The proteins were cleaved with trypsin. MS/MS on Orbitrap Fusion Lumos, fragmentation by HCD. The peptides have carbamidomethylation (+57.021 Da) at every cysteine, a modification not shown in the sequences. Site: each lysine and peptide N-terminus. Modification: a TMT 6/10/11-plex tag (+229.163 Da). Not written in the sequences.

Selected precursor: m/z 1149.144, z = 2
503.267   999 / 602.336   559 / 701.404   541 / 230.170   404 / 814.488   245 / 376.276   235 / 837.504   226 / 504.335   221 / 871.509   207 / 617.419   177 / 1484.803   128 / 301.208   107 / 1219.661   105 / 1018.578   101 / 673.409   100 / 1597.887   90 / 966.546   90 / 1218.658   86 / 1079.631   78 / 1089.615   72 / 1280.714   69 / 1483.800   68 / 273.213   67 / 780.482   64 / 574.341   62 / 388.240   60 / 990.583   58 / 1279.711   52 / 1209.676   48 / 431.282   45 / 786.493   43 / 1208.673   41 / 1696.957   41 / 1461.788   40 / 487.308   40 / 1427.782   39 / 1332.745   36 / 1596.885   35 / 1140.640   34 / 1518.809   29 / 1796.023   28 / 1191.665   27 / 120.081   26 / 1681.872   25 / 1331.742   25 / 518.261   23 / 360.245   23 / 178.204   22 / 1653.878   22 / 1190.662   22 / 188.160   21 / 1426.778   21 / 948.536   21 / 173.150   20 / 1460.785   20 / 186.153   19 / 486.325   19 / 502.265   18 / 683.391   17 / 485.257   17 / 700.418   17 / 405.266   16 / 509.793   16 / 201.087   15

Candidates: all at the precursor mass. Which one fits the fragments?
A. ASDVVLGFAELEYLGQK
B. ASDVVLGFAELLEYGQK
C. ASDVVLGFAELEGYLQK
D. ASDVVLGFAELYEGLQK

ASDVVLGFAELEGYLQK (C).

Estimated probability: 0.99
Ion assignments: 503.267 -> b3, 602.336 -> b4, 701.404 -> b5, 230.170 -> cleaved tag, 814.488 -> b6, 376.276 -> y1, 837.504 -> y5, 504.335 -> y2, 871.509 -> b7, 617.419 -> y3, 301.208 -> b1, 1219.661 -> b10 13C, 1018.578 -> b8, 673.409 -> a5, 966.546 -> y6, 1218.658 -> b10, 1079.631 -> y7, 1089.615 -> b9, 1280.714 -> y9 13C, 1483.800 -> y11, 273.213 -> a1, 780.482 -> y4, 574.341 -> a4, 388.240 -> b2, 990.583 -> a8, 1279.711 -> y9, 1209.676 -> y8 13C, 786.493 -> a6, 1208.673 -> y8, 487.308 -> y2-NH3, 1332.745 -> b11 13C, 1596.885 -> y12, 1140.640 -> precursor-NH3 2+, 1191.665 -> y8-H2O 13C, 120.081 -> F immonium, 1331.742 -> b11, 360.245 -> a2, 1190.662 -> y8-H2O, 1426.778 -> y10, 948.536 -> y6-H2O, 1460.785 -> b12, 486.325 -> y2-H2O, 683.391 -> b5-H2O, 485.257 -> b3-H2O, 201.087 -> int. AE